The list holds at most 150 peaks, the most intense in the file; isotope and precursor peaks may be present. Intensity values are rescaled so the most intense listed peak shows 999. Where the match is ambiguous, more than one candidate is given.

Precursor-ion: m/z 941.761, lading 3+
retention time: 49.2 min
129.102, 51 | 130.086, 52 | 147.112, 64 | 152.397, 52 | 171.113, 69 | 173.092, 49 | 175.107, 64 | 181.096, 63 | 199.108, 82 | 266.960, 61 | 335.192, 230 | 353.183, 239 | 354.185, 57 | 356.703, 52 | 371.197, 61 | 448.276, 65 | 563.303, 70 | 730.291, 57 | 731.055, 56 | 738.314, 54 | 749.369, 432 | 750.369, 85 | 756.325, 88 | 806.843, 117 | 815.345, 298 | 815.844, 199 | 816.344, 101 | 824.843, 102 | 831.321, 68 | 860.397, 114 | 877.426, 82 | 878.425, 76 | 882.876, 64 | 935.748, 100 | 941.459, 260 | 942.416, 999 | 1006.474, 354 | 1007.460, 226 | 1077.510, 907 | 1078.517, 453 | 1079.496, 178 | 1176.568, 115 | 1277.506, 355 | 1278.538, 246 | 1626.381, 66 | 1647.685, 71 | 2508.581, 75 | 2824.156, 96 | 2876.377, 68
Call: TTDEGAKN[+0.9840]NEESPTATVAEQGEDITSK (weak); or TTDEGAKNN[+0.9840]EESPTATVAEQGEDITSK (weak)
Protein: Peptidyl-prolyl cis-trans isomerase FKBP5 (FKBP5, Q13451) | Position in protein: 2-28 | Observed mass: 2822.261 Da
Ions assigned, taking the likeliest candidate:
1077.510  y10
1078.517  y10 iso1
749.369  y7
1277.506  b12
1006.474  y9
815.345  b16-H2O 2+
335.192  y3
815.844  b16-H2O 2+ iso1
1176.568  y11
860.397  y8-NH3
816.344  b16-H2O 2+ iso2
935.748  prec-H2O 3+
750.369  y7 iso1
199.108  int(PT)
877.426  y8
878.425  y8 iso1
1647.685  b16
563.303  y5
171.113  int(VA)
448.276  y4
147.112  y1
175.107  a2
181.096  int(PT-H2O)
738.314  b14 2+
130.086  y1-NH3
129.102  y1-H2O
173.092  int(TA)

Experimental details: This sample is of Homo sapiens origin. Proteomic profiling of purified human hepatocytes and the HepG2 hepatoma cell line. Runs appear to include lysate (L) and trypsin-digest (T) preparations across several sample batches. The enzyme used for digestion was trypsin. Precursors were fragmented using HCD.